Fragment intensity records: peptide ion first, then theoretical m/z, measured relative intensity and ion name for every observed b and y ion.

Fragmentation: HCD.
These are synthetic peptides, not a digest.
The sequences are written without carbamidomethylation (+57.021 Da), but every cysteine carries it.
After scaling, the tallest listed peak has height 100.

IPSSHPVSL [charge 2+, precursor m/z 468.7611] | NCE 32
110.07 14% imm. H;
132.10 29% y1;
211.14 15% b2;
219.13 60% y2;
359.70 4% b7^2;
412.22 100% y8^2;
415.26 46% y4;
522.27 12% b5;
552.31 4% y5;
619.32 5% b6;
639.35 7% y6;
718.39 7% b7;
726.38 37% y7;
805.42 8% b8;
823.43 81% y8

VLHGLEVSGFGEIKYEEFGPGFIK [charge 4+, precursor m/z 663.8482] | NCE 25
147.11 3% y1;
260.20 2% y2;
281.17 5% y5^2;
309.68 4% y6^2;
325.19 3% b6^2;
350.22 2% b3;
374.72 3% b7^2;
383.22 6% y7^2;
418.24 6% b8^2;
446.75 6% b9^2;
520.28 2% b10^2;
520.32 2% b5;
548.79 2% b11^2;
561.34 12% y5;
587.63 9% y15^3;
613.31 2% b12^2;
618.36 20% y6;
629.99 2% b17^3;
635.65 2% y17^3;
649.37 27% b6;
657.84 6% y11^2;
714.38 15% y12^2;
748.44 22% b7;
765.43 14% y7;
778.90 10% y13^2;
798.40 4% b22^3;
807.41 100% y14^2;
815.44 2% b15^2;
835.47 9% b8;
879.96 6% b16^2;
880.95 23% y15^2;
892.49 22% b9;
894.47 6% y8;
909.46 39% y16^2;
944.48 18% b17^2;
952.98 25% y17^2;
1002.51 3% y18^2;
1023.51 4% y9;
1039.56 3% b10;
1186.58 6% y10;
1314.67 2% y11

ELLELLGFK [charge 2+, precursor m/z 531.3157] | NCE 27
147.11 15% y1;
243.13 88% b2;
294.18 16% y2;
351.20 95% y3;
356.22 17% b3;
410.25 32% y7^2;
464.29 68% y4;
466.79 4% y8^2;
485.26 5% b4;
577.37 88% y5;
598.34 4% b5;
706.41 100% y6;
711.43 1% b6;
819.50 96% y7;
932.58 4% y8

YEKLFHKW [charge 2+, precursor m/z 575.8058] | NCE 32
205.10 49% y1;
293.11 49% b2;
333.19 80% y2;
429.75 49% y6^2;
470.25 58% y3;
473.76 85% b7^2;
494.27 33% y7^2;
534.29 31% b4;
617.32 47% y4;
681.36 24% b5;
730.40 66% y5;
818.42 48% b6;
858.50 100% y6;
946.51 23% b7;
987.54 27% y7

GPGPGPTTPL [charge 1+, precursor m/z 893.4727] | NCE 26
155.08 1% b2;
229.15 4% y2;
309.16 5% b4;
330.20 3% y3;
366.18 10% b5;
463.23 4% b6;
528.30 21% y5;
564.28 19% b7;
665.33 100% b8;
682.38 58% y7;
739.40 50% y8;
762.38 4% b9;
836.45 10% y9

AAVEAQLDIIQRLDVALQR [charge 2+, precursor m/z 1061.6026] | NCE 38
143.08 3% b2;
175.12 50% y1;
242.15 29% b3;
303.18 7% y2;
371.19 15% b4;
416.26 3% y3;
442.23 14% b5;
487.30 11% y4;
570.29 8% b6;
586.37 100% y5;
606.36 4% y10^2;
662.91 99% y11^2;
683.37 8% b7;
701.39 8% y6;
720.42 7% y12^2;
798.40 4% b8;
814.48 11% y7;
876.51 29% y15^2;
941.03 2% y16^2;
990.57 3% y17^2;
1536.84 32% b14